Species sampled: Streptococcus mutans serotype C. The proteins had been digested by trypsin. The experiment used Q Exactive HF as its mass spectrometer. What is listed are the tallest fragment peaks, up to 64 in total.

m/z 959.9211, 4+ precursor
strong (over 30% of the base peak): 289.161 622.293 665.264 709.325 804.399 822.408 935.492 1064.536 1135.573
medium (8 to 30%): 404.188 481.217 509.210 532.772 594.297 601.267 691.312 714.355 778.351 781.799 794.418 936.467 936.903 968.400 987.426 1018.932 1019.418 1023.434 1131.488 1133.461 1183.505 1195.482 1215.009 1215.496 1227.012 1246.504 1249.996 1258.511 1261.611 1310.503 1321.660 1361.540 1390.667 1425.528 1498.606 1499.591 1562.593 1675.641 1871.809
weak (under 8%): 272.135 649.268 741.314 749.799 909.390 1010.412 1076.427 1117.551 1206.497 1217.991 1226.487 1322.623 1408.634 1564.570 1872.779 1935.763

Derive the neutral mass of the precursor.
From (m/z − 1.00728) × 4 we get 3835.655 Da.

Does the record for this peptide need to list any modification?
Yes (oxidation on M30).

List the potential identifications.
AANDHLSILEAWSYNDTPYLHDDGDNMINM(+15.99)DNR
Posterior probability: 98%

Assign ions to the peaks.
289.161 is y2, 404.188 is y3, 665.264 is y5, 778.351 is y6, 909.390 is y7, 1023.434 is y8, 1195.482 is y10, 1310.503 is y11, 1425.528 is y12, 1562.593 is y13, 781.799 is y13^2, 968.400 is y16^2, 1018.932 is y17^2, 1133.461 is y19^2, 1258.511 is y21^2, 509.210 is b5, 622.293 is b6, 709.325 is b7, 822.408 is b8, 935.492 is b9, 1064.536 is b10, 532.772 is b10^2, 1135.573 is b11, 1321.660 is b12, 1183.505 is b31^3, 272.135 is y2-17, 601.267 is y5-64, 714.355 is y6-64, 1131.488 is y10-64, 1246.504 is y11-64, 1361.540 is y12-64, 749.799 is y13-64^2, 1010.412 is y17-17^2, 1249.996 is y21-17^2, 691.312 is b7-18, 804.399 is b8-18, 1390.667 is b13-18, 481.217 is a5, 594.297 is a6, 794.418 is a8

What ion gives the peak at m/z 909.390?
For m/z 909.390, the assignment is y7: the last 7 residues (MINMDNR), charge 1+.